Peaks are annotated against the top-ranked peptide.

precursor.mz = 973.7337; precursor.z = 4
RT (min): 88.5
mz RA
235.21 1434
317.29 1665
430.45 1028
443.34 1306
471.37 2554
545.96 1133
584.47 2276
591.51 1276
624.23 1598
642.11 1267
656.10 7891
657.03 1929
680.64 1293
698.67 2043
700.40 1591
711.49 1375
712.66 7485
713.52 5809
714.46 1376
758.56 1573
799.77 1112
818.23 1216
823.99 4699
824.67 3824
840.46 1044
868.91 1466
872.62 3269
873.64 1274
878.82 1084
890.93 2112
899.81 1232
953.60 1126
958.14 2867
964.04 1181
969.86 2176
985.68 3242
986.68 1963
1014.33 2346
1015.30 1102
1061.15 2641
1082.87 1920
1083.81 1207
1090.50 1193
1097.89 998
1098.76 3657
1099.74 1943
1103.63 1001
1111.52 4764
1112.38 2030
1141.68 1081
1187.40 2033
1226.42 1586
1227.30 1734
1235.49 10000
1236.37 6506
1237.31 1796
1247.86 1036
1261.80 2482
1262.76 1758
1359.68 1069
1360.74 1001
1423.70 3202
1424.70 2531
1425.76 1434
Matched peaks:
317.29	y3 +GLK
430.45	y4 +L
758.56	y8
872.62	y9 +N
985.68	y10 +L
1098.76	y11 +I
1261.80	y12 +Y
799.77	y15(2+) +QAH
899.81	y17(2+) +TV
1014.33	y19(2+) +TQ
1082.87	y20(2+) +H
1111.52	y21(2+) +G
1235.49	y23(2+) +PC[Trioxidation]
823.99	y23(3+)
1103.63	y30(3+)
235.21	b2 +SF
471.37	b4 +VH
584.47	b5 +L
591.51	b10(2+)
656.10	b11(2+) +E
1423.70	b12 +L
712.66	b12(2+)
1247.86	b22(2+)
443.34	a4
873.64	y9 M+1
986.68	y10 M+1
1099.74	y11 M+1
1262.76	y12 M+1
1424.70	b12 M+1
Peptide candidates:
- SFVHLEPM[Oxidation]SHELPC[Trioxidation]GHTQTVQAHYILNGGTLLGLK | 0.80
Observed mass: 3890.906 Da

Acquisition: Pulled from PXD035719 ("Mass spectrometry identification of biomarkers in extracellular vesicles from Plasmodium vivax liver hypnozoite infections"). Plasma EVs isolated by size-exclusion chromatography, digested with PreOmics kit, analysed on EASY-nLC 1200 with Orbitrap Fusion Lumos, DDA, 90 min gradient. Sample conditions: material: plasma extracellular vesicles. The sample was digested using trypsin. The mass spectrometer used was Orbitrap Fusion Lumos, with HCD as the fragmentation method. Fragment masses are of low resolution, good to about 0.5 m/z.